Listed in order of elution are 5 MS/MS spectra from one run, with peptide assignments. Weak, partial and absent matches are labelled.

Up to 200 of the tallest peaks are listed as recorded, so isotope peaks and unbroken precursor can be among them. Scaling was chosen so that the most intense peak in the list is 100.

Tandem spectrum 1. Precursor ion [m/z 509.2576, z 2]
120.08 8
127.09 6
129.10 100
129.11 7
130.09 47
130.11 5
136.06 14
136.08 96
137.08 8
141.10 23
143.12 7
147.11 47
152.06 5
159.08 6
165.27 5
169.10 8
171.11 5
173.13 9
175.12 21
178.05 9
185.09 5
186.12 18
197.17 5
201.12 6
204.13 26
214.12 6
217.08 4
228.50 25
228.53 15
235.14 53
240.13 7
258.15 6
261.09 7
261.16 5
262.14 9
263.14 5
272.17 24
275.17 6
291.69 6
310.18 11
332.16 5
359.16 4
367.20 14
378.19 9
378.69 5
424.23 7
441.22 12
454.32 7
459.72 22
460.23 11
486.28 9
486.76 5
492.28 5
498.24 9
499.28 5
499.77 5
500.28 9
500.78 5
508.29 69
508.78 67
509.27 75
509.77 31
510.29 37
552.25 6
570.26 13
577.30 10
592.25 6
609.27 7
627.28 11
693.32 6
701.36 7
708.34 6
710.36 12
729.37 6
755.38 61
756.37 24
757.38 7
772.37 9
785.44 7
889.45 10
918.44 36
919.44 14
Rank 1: VYK(+57.02)EMYK
Confidence: low, 55%
Alternative assignments: VYKE(+57.02)MYK [very low, 15%]
The fragments leave the site open.
Marked peaks for the leading candidate: 129.10 (y1-H2O), 130.09 (y1-NH3), 130.11 (y1-H2O 13C), 136.08 (Imm-Y), 137.08 (Imm-Y 13C), 147.11 (y1), 235.14 (a2), 263.14 (b2), 310.18 (y2), 378.19 (y5++), 378.69 (y5++ 13C), 441.22 (y3), 459.72 (y6++), 460.23 (y6++ 13C), 552.25 (y4-H2O), 570.26 (y4), 577.30 (b4), 609.27 (int(YK(+57.02)EM)), 708.34 (b5), 755.38 (y5), 756.37 (y5 13C), 757.38 (y5 13C2), 918.44 (y6), 919.44 (y6 13C)

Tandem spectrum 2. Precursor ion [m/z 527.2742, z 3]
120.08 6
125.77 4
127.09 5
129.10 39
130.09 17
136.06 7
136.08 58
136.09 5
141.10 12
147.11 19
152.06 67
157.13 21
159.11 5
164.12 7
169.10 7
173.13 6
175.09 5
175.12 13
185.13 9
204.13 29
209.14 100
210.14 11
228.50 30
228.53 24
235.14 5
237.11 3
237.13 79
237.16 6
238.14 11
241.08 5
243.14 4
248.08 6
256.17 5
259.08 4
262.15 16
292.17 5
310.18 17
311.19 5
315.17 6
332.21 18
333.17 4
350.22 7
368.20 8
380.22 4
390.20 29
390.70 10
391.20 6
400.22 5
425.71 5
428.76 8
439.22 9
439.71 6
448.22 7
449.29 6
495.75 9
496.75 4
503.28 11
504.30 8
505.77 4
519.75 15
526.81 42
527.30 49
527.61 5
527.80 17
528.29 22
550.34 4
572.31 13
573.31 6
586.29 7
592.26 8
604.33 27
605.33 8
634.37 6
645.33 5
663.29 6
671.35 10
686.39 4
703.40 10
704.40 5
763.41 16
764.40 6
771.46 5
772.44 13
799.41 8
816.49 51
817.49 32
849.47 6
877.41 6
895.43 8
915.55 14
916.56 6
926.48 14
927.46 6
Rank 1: SRK(+57.02)ESYSIYVYK
Confidence: low, 50%
Alternative assignments: SRKE(+57.02)SYSIYVYK [very low, 20%]
The fragments leave the site open.
Marked peaks for the leading candidate: 129.10 (y1-H2O), 130.09 (y1-NH3), 136.08 (Imm-Y), 147.11 (y1), 292.17 (y2-H2O), 310.18 (y2), 439.22 (b7-H2O++), 439.71 (b7-H2O++ 13C), 448.22 (b7++), 495.75 (b8-H2O++), 572.31 (y4), 573.31 (y4 13C), 586.29 (b9++), 645.33 (b5), 772.44 (y6), 877.41 (b7-H2O), 895.43 (b7)

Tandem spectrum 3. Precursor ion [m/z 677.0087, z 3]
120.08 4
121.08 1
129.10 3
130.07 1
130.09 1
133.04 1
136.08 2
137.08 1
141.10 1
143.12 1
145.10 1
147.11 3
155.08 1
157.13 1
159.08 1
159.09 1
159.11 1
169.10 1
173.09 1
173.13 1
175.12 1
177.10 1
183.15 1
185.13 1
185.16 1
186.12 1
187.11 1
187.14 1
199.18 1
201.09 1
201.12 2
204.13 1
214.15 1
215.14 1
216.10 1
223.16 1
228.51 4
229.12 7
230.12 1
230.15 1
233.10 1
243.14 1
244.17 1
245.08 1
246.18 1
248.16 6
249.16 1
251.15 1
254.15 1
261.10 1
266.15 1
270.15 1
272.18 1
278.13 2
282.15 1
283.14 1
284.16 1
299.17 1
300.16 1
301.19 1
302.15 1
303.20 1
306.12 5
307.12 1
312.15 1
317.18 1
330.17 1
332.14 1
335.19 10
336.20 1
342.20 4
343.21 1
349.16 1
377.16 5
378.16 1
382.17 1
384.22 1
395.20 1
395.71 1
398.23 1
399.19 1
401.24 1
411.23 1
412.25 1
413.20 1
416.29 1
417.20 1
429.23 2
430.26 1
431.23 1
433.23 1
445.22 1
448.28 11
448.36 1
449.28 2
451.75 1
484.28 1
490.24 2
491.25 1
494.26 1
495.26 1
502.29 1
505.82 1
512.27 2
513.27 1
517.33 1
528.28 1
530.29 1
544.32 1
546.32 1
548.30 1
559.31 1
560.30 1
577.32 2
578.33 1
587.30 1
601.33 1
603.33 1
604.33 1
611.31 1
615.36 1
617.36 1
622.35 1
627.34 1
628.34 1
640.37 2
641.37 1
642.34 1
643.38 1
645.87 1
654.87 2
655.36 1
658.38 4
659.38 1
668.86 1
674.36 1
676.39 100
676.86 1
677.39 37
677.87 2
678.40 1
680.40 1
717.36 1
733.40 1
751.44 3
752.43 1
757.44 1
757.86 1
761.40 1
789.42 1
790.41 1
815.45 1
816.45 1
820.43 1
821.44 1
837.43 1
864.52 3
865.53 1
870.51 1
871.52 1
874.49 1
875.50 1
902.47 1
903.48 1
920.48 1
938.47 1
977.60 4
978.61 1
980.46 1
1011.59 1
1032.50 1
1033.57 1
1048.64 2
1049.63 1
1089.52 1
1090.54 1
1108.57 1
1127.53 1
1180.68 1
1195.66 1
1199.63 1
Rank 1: RPPSGFFLFC(+57.02)SE(+57.02)FRPK
Confidence: very low, 30%
Marked peaks: 120.08 (Imm-F), 121.08 (Imm-F 13C), 129.10 (y1-H2O), 130.09 (y1-NH3), 133.04 (Imm-C(cam)), 147.11 (y1), 244.17 (y2), 451.75 (b8++), 642.34 (b6), 733.40 (y5), 789.42 (b7), 790.41 (b7 13C), 820.43 (y6), 874.49 (a8), 902.47 (b8), 903.48 (b8 13C), 980.46 (y7), 1127.53 (y8)

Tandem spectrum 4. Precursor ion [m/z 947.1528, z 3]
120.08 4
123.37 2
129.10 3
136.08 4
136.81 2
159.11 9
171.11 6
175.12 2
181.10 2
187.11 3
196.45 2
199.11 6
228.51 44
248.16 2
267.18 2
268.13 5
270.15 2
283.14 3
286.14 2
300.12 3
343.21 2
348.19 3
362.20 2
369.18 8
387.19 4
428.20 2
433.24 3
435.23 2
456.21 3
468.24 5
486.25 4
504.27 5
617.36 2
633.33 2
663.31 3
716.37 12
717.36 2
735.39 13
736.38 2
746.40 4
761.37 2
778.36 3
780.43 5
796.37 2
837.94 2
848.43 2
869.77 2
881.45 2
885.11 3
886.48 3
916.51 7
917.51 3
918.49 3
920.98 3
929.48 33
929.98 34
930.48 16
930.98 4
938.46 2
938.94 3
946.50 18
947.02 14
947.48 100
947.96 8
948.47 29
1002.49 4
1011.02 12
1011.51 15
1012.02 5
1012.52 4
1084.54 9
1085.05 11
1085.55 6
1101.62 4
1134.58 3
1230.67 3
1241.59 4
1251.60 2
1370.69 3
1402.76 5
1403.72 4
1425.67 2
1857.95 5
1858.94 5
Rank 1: SVPTSTVFYPSDGVATEK(+57.02)AVELAANTK
Confidence: high, 85%
Marked peaks: 120.08 (Imm-F), 129.10 (y1-H2O), 136.08 (Imm-Y), 159.11 (a2), 187.11 (b2), 248.16 (y2), 268.13 (int(PTS-H2O)), 286.14 (int(PTS)), 300.12 (int(PSD)), 348.19 (int(TVF)), 362.20 (y3), 387.19 (int(PTST)), 433.24 (y4), 456.21 (int(PSDGV)), 486.25 (int(PTSTV)), 504.27 (y5), 617.36 (y6), 633.33 (int(PTSTVF)), 746.40 (y7), 916.51 (y9), 917.51 (y9 13C), 920.98 (y18-NH3++), 929.48 (y18++), 929.98 (y18++ 13C), 930.48 (y18++ 13C2), 930.98 (y18++ 13C3), 1002.49 (y19-NH3++), 1011.02 (y19++), 1011.51 (y19++ 13C), 1012.02 (y19++ 13C2), 1012.52 (y19++ 13C3), 1084.54 (y20++), 1085.05 (y20++ 13C), 1085.55 (y20++ 13C2), 1101.62 (y10), 1230.67 (y11), 1402.76 (y13), 1857.95 (y18), 1858.94 (y18 13C)

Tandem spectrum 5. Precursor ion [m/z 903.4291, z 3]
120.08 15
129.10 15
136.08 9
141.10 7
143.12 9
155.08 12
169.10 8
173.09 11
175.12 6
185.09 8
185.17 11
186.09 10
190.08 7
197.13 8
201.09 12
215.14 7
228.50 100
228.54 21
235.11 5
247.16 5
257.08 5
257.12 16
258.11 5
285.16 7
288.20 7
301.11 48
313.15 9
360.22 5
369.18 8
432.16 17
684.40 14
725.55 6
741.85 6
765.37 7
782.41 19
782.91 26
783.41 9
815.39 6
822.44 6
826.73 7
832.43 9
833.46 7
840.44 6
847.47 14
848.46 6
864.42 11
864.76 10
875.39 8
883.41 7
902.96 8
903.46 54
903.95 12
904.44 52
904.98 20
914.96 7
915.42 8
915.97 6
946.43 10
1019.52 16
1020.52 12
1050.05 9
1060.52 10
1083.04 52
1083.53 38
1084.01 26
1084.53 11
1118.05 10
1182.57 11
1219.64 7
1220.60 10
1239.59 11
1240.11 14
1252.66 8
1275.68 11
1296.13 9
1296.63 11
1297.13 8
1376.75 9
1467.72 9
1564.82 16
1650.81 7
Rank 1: KDTMEWHSQ(+0.98)MHSVTLHPSTWLR
Confidence: very low, 20%
Alternative assignments: KDTMEWHSQMHSVTLHPSTWLR picked at isotope +1 [very low, 15%]
Deamidation and a 13C precursor both add about 1 Da.
Marked peaks for the leading candidate: 173.09 (b3++), 175.12 (y1), 288.20 (y2), 782.91 (y13++), 783.41 (y13++ 13C), 1182.57 (y19++), 1564.82 (y13)

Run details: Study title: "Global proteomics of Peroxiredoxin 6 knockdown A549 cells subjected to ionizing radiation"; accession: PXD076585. Biological source: Homo sapiens. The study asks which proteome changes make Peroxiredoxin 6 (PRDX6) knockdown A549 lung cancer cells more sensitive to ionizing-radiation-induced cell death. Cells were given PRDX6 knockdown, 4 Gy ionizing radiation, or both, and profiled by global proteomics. Conditions of this sample: strain: A549; material: cells. The peptides result from digestion with trypsin. Fragmentation was carried out by HCD, with Orbitrap Exploris 480 as the instrument.